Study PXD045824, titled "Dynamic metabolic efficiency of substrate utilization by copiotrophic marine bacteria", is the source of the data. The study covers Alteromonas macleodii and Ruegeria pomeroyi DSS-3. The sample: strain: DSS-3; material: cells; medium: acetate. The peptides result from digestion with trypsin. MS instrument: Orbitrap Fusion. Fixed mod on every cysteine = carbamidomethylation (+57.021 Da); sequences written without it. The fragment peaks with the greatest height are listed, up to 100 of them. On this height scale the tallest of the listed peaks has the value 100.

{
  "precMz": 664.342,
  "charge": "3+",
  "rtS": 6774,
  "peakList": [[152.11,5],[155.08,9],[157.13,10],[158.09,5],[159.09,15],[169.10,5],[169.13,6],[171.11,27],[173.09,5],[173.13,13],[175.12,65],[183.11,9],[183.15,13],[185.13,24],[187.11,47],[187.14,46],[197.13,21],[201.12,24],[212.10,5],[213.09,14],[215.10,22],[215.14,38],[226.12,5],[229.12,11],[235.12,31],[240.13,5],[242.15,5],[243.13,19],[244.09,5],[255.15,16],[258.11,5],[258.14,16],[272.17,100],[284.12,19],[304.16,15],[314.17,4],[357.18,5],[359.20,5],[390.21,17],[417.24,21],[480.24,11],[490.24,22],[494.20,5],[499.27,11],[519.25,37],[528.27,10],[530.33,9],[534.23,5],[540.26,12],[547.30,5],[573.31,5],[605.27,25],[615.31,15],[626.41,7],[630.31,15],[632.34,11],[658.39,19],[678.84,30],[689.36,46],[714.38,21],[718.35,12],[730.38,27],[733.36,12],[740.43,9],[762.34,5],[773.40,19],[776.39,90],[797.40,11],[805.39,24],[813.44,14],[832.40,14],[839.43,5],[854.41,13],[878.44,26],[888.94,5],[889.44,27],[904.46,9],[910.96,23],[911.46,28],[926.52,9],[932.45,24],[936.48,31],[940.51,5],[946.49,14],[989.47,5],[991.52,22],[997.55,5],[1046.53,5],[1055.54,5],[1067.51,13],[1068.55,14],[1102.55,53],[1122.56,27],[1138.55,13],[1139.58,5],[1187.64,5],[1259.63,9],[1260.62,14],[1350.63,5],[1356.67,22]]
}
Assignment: LTLGSYPHMLGFEQLER
Estimated confidence: 99%
Modifications: none | Bonds covered: 10 of 16 | Taxon: Ruegeria pomeroyi | Neutral mass: 1990.004 Da
Marked peaks:
| m/z | ion |
|---|---|
| 158.09 | y(1)-NH3 |
| 175.12 | y(1) |
| 187.14 | a(2) |
| 197.13 | b(2)-H2O |
| 215.14 | b(2) |
| 240.13 | internal LGS-H2O |
| 258.14 | internal LGS |
| 304.16 | y(2) |
| 417.24 | y(3) |
| 528.27 | y(4)-NH3 |
| 630.31 | y(10)++ |
| 678.84 | y(11)++ |
| 714.38 | b(7)-H2O |
| 832.40 | y(14)++ |
| 878.44 | y(7) |
| 888.94 | y(15)++ |
| 991.52 | y(8) |
| 1122.56 | y(9) |
| 1356.67 | y(11) |
Looks chimeric with: GILDDRFDLGISGIEQSR (3+), giving b(2) 171.11, y(3) 390.21, y(4) 519.25, y(5) 632.34, y(6) 689.36, y(7) 776.39, b(8) 932.45, y(9) 946.49, b(10) 1102.55